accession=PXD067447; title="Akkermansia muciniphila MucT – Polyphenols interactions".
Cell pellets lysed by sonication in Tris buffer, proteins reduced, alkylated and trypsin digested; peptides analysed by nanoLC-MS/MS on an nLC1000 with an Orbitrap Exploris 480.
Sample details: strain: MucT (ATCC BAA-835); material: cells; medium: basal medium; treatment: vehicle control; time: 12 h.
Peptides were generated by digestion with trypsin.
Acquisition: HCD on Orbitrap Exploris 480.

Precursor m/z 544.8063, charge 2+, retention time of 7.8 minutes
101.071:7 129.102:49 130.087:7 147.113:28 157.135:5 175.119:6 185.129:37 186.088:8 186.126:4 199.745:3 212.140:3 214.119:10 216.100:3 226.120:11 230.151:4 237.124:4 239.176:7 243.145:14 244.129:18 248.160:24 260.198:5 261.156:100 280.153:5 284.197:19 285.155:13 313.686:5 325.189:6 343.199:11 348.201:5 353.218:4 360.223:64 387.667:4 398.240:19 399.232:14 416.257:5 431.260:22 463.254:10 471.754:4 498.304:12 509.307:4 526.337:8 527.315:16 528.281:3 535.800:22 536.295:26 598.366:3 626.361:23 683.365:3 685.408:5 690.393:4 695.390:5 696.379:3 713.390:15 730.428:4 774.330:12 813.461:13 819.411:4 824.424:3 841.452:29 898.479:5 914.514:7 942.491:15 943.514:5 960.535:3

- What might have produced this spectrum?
  RIEVQSQTK (high, 99%)

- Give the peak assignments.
  101.071 immonium Q; 129.102 y1-H2O; 130.087 y1-NH3; 147.113 y1; 230.151 y2-H2O; 248.160 y2; 313.686 b5(2+); 348.201 b6-H2O(2+); 399.232 b3; 463.254 y4; 471.754 b8(2+); 498.304 b4; 535.800 parent-H2O(2+); 536.295 parent-NH3(2+); 598.366 a5; 626.361 b5; 695.390 b6-H2O; 696.379 b6-NH3; 713.390 b6; 813.461 a7; 819.411 y7; 824.424 b7-NH3; 841.452 b7; 942.491 b8

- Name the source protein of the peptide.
  Peptidase S11 D-alanyl-D-alanine carboxypeptidase 1 (Amuc_1480, B2UL29), residues 202 to 210.

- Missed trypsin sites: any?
  Missed cleavages: 1; C-terminal to R1.